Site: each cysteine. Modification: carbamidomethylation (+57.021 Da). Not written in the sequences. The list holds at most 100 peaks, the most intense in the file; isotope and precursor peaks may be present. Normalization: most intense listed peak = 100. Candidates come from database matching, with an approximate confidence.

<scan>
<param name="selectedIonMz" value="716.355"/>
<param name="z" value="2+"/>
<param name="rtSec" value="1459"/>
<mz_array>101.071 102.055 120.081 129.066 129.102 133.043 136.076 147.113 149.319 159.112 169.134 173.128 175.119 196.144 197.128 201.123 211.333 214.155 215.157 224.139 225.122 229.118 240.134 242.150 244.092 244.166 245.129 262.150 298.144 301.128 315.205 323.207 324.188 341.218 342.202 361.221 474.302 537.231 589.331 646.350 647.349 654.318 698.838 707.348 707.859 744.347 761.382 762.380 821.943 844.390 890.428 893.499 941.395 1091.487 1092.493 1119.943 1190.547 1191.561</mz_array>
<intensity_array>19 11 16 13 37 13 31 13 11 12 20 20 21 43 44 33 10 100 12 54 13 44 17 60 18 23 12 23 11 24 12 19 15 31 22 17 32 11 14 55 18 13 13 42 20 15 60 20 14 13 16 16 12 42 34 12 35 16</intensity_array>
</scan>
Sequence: QLVSNEN(deam)GDLVSR
Match probability: 0.99
Mods: deamidation on N7; Theoretical neutral mass: 1430.7001 Da; Intensity explained: 64%; Cleavages seen: 10 of 12; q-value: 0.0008; Protein's organism: Salmo salar
Explained peaks: [(175.119, "y1"), (262.150, "y2"), (361.221, "y3"), (474.302, "y4"), (589.331, "y5"), (646.350, "y6"), (761.382, "y7"), (890.428, "y8"), (1091.487, "y10"), (1190.547, "y11"), (242.150, "b2"), (341.218, "b3"), (245.129, "y2-NH3"), (744.347, "y7-NH3"), (224.139, "b2-H2O"), (225.122, "b2-NH3"), (323.207, "b3-H2O"), (324.188, "b3-NH3"), (654.318, "b6-NH3"), (941.395, "b9-NH3"), (101.071, "a1"), (214.155, "a2"), (707.348, "p-H2O²⁺"), (201.123, "DL-CO internal"), (229.118, "DL internal"), (244.092, "NE internal"), (102.055, "Imm-E"), (215.157, "a2 13C"), (647.349, "y6 13C"), (762.380, "y7 13C"), (1092.493, "y10 13C")]

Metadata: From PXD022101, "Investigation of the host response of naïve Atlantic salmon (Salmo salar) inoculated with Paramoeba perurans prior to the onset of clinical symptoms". Origin (species): Salmo salar. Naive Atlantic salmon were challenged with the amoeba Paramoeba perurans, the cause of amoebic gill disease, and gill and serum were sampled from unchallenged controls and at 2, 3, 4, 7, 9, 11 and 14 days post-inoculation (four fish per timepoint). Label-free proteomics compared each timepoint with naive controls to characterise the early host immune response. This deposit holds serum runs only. The protein sample was treated with trypsin for digestion. Spectra from Q Exactive, fragmentation method HCD.